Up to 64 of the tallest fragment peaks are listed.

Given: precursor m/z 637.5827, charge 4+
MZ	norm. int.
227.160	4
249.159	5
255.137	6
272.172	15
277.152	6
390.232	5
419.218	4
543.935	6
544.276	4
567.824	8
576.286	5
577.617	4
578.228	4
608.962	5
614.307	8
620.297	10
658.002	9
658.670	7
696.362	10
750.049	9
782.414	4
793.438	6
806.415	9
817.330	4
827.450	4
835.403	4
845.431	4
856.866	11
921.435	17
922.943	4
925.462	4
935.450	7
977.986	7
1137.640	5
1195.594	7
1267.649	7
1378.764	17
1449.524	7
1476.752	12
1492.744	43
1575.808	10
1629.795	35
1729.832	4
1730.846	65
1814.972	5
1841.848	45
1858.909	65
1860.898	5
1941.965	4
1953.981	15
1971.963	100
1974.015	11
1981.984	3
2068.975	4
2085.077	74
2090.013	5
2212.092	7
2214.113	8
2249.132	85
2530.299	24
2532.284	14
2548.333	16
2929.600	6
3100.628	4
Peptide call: WIYLIQTHNEDVLEYKRRNG (90%)
PTMs: none; Formula: C115H175N33O33; Theoretical neutral mass: 2546.3030 Da; Share of listed intensity explained: 59%; Taxon: Mus musculus; Neutral mass: 2546.302 Da; Order not fixed by the main ion series: W1-I2, N9-D11, V12-E14, Y15-G20
Ion assignments:
1971.96 y16
2085.08 y17
1858.91 y15
1730.85 y14
1841.85 y15-NH3
1492.74 y12
1629.80 y13
921.44 y15-NH3++
272.17 a2
1953.98 y16-H2O
620.30 y15+++
658.00 y16+++
750.05 y18+++
567.82 y9++
977.99 y16-NH3++
543.94 y13+++
793.44 y6
277.15 int IY
249.16 int IY-CO
577.62 y14+++

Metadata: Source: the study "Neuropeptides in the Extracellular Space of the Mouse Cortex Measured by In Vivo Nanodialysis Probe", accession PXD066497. The sample is from Mus musculus. Neuropeptides in the extracellular space of mouse primary somatosensory cortex were sampled in vivo with a membrane-free silicon nanodialysis probe and analysed by LC-MS (DDA-PASEF discovery, PRM-PASEF targeted). Somatosensory cortex tissue extracts were analysed by DDA to build a spectral library and to compare peptides with local mRNA expression. The samples were not digested with a protease. Measured on timsTOF Pro.